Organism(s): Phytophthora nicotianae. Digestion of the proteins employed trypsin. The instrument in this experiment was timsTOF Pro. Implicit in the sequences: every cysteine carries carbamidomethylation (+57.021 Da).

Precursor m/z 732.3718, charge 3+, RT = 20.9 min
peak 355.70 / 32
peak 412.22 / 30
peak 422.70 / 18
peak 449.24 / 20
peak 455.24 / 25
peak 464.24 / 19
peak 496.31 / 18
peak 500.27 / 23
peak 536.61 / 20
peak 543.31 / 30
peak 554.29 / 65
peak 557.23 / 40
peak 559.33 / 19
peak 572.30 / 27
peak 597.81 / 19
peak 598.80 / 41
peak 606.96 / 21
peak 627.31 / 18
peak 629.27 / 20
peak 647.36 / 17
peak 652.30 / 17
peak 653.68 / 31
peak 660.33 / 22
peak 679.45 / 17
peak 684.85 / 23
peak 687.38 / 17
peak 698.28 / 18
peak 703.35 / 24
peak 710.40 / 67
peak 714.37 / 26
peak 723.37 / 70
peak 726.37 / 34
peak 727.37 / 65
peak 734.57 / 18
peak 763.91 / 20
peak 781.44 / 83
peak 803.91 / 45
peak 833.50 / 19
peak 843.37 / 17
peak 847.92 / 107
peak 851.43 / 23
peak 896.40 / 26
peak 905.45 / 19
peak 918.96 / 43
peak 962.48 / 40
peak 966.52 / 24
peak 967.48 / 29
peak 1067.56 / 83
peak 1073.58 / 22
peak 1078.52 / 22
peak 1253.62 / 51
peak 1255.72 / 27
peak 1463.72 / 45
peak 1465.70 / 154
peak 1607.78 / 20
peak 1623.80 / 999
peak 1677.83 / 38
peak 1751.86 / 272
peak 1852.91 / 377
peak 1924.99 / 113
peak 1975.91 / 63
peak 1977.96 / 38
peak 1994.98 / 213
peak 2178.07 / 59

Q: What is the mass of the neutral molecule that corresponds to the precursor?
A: 2194.094 Da, where the mass equals 3 times (m/z − 1.00728).

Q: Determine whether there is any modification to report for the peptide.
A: No modification to report.

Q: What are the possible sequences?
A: {"SLAATGAPCLGETGQAPTHSLR": 0.99}

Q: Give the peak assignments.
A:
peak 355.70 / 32 y6++
peak 412.22 / 30 none
peak 422.70 / 18 none
peak 449.24 / 20 none
peak 455.24 / 25 y8++
peak 464.24 / 19 none
peak 496.31 / 18 none
peak 500.27 / 23 none
peak 536.61 / 20 none
peak 543.31 / 30 none
peak 554.29 / 65 b7-H2O
peak 557.23 / 40 none
peak 559.33 / 19 none
peak 572.30 / 27 b7
peak 597.81 / 19 none
peak 598.80 / 41 y11++
peak 606.96 / 21 none
peak 627.31 / 18 y12++
peak 629.27 / 20 none
peak 647.36 / 17 none
peak 652.30 / 17 none
peak 653.68 / 31 none
peak 660.33 / 22 none
peak 679.45 / 17 none
peak 684.85 / 23 none
peak 687.38 / 17 none
peak 698.28 / 18 none
peak 703.35 / 24 none
peak 710.40 / 67 y6
peak 714.37 / 26 none
peak 723.37 / 70 none
peak 726.37 / 34 precursor-H2O+++
peak 727.37 / 65 none
peak 734.57 / 18 none
peak 763.91 / 20 none
peak 781.44 / 83 y7
peak 803.91 / 45 none
peak 833.50 / 19 none
peak 843.37 / 17 none
peak 847.92 / 107 y16++
peak 851.43 / 23 none
peak 896.40 / 26 none
peak 905.45 / 19 none
peak 918.96 / 43 none
peak 962.48 / 40 y19++
peak 966.52 / 24 y9
peak 967.48 / 29 none
peak 1067.56 / 83 y10
peak 1073.58 / 22 none
peak 1078.52 / 22 none
peak 1253.62 / 51 y12
peak 1255.72 / 27 none
peak 1463.72 / 45 none
peak 1465.70 / 154 none
peak 1607.78 / 20 none
peak 1623.80 / 999 y15
peak 1677.83 / 38 y16-NH3
peak 1751.86 / 272 y17
peak 1852.91 / 377 y18
peak 1924.99 / 113 none
peak 1975.91 / 63 none
peak 1977.96 / 38 y20-NH3
peak 1994.98 / 213 y20
peak 2178.07 / 59 none